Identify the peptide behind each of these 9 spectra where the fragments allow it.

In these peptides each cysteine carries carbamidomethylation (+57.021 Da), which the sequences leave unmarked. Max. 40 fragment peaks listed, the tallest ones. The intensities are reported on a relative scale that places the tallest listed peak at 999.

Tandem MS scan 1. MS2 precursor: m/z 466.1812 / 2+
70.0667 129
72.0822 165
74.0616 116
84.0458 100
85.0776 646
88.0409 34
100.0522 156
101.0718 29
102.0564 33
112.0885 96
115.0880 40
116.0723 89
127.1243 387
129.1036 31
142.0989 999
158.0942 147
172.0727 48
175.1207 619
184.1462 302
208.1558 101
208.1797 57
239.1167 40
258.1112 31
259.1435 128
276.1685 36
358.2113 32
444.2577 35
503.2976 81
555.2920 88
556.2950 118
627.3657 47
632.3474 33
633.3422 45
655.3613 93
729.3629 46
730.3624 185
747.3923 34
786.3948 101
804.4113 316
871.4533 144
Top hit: unidentified

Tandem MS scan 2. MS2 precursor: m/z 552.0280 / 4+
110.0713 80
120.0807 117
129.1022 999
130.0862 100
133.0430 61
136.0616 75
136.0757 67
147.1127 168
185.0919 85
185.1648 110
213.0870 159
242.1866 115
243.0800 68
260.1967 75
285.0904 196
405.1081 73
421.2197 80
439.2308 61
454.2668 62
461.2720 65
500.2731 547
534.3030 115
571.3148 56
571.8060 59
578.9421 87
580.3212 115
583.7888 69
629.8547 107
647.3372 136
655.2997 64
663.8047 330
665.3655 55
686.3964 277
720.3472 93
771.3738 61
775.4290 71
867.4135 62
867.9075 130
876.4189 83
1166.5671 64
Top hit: no reliable match

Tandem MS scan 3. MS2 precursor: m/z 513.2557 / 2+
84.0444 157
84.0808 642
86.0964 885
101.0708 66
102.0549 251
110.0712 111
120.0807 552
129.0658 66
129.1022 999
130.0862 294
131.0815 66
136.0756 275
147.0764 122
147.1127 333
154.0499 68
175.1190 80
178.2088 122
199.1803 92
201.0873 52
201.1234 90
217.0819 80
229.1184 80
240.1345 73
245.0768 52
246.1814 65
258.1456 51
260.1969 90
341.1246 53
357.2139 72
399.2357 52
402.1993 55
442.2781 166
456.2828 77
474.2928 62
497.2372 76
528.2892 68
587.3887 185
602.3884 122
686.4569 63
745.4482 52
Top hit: not identified

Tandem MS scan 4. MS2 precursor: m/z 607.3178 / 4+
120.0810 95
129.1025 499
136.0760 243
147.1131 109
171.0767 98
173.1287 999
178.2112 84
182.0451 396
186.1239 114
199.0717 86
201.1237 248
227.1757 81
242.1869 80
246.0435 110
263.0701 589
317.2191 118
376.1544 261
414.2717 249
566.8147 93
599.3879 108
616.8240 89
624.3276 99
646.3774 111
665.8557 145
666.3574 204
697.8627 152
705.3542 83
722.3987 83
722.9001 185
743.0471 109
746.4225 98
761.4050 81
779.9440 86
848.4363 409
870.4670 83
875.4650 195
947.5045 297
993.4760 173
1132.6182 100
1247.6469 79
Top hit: no confident match

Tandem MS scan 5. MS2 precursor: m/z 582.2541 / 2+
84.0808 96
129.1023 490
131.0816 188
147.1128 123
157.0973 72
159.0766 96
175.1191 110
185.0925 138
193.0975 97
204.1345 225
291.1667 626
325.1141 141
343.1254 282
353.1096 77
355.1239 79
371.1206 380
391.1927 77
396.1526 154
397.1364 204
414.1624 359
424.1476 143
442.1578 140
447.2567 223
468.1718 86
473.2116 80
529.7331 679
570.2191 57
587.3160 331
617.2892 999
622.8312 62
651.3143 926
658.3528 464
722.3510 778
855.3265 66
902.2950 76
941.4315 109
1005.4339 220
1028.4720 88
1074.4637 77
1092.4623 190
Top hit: unassigned

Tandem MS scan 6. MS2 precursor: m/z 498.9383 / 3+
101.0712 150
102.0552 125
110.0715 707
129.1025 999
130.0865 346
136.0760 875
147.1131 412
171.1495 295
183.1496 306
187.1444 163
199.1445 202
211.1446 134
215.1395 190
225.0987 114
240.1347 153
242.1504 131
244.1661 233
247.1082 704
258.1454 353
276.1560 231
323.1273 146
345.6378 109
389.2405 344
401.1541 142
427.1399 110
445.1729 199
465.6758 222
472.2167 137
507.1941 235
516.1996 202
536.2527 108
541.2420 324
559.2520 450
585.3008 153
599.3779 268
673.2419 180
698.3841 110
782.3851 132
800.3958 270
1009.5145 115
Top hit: not identified

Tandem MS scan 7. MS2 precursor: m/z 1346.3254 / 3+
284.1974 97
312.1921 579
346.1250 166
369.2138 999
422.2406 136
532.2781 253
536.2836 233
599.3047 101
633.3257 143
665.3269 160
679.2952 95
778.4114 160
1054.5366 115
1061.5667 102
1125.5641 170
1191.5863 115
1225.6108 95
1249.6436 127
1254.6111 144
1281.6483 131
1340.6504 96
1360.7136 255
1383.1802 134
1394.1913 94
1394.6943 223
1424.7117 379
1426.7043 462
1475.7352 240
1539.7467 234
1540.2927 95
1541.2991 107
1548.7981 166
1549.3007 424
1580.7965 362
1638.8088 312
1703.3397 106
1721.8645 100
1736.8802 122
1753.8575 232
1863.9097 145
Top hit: no reliable match

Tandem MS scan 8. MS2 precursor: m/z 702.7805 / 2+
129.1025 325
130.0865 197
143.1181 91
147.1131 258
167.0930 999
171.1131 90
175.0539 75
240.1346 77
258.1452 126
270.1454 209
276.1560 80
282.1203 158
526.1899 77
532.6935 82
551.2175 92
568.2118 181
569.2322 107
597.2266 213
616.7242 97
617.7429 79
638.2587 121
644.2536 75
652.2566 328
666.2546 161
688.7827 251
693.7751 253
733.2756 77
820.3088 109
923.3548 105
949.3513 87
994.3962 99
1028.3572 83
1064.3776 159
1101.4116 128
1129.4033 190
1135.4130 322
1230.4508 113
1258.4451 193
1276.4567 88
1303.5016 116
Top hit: TFKCN[Deamidated]SFY[Phospho]EK
Posterior probability: 0.90
Not ruled out: TFKCN[Deamidated]S[Phospho]FYEK, 0.05
Too few site-determining ions to place the modification firmly.
Modified residues: deamidation on N5 and phosphorylation on Y8
Chemical formula: C60H86N13O22PS
Cleavages seen: 5 of 9
Peak assignments for the leading candidate: 129.1025 [y1-H2O] | 130.0865 [y1-NH3] | 147.1131 [y1] | 258.1452 [y2-H2O] | 276.1560 [y2] | 666.2546 [y4] | 693.7751 [precursor-H2O^2+] | 1028.3572 [y7] | 1101.4116 [a8] | 1129.4033 [b8] | 1230.4508 [a9] | 1258.4451 [b9] | 1303.5016 [y9]

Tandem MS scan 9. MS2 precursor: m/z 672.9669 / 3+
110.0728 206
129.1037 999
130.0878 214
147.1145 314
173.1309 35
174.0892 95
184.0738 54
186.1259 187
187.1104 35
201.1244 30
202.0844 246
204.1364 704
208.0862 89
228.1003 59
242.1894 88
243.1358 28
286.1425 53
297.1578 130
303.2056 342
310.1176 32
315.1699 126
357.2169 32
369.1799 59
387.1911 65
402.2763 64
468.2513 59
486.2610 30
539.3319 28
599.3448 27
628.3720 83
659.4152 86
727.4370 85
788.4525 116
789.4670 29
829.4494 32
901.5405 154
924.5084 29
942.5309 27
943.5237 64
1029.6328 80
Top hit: not identified

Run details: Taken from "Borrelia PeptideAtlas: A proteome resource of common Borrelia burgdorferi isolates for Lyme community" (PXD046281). The sample was obtained from Borreliella burgdorferi. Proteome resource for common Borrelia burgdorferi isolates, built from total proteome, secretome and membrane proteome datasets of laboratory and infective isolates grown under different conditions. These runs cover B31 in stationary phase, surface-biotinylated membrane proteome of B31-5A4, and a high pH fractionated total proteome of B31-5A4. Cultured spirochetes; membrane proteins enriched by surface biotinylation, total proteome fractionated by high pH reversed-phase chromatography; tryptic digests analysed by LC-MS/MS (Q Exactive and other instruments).